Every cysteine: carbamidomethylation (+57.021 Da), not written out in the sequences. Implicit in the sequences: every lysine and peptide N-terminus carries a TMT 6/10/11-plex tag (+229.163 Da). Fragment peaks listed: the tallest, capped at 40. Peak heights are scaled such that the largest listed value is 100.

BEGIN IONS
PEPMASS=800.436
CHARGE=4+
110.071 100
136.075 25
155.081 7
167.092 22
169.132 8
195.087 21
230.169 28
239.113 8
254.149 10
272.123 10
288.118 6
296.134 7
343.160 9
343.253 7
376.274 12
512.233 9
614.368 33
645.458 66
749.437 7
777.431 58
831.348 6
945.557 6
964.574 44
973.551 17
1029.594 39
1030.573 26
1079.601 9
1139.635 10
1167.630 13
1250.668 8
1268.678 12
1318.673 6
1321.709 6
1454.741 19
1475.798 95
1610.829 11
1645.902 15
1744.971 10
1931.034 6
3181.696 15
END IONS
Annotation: 376.274 is y1; 645.458 is y3; 964.574 is y6; 1079.601 is y7; 1475.798 is y11; 1645.902 is y13; 1744.971 is y14; 1931.034 is y16; 343.253 is b1; 614.368 is b4; 777.431 is b5; 973.551 is b7; 1030.573 is b8; 1167.630 is b9; 1268.678 is b10; 1454.741 is b12; 1610.829 is b14; 1250.668 is b10-H2O; 749.437 is a5; 945.557 is a7; 1139.635 is a9; 155.081 is int(PG); 167.092 is int(GH-CO); 195.087 is int(GH); 239.113 is int(HT); 254.149 is int(PVG); 272.123 is int(GDV); 288.118 is int(TAD); 296.134 is int(GHT); 343.160 is int(ADVG); 512.233 is int(PGLED); 110.071 is imm. H; 136.075 is imm. Y; 230.169 is cleaved tag
Likeliest peptide: IGDVYPVGHTADVGIPGLEDFGDLRK
Confidence: 0.99
Other candidates: n/a
Elemental formula: C139[13C]8H230N34[15N]2O43
Monoisotopic mass: 3197.7127 Da
Matched intensity: 90%
Backbone bonds with an ion: 15 of 25
Observed mass: 3197.715 Da
Residues whose order the peaks leave open: G2-V4, P6-V7, A11-D12, P16-E19, F21-D23, L24-R25

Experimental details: The sample was taken from Nematostella vectensis. Experimental condition: material: decellularized mesoglea (extracellular matrix). Enzymatic digestion was performed using trypsin. Source instrument: Q Exactive.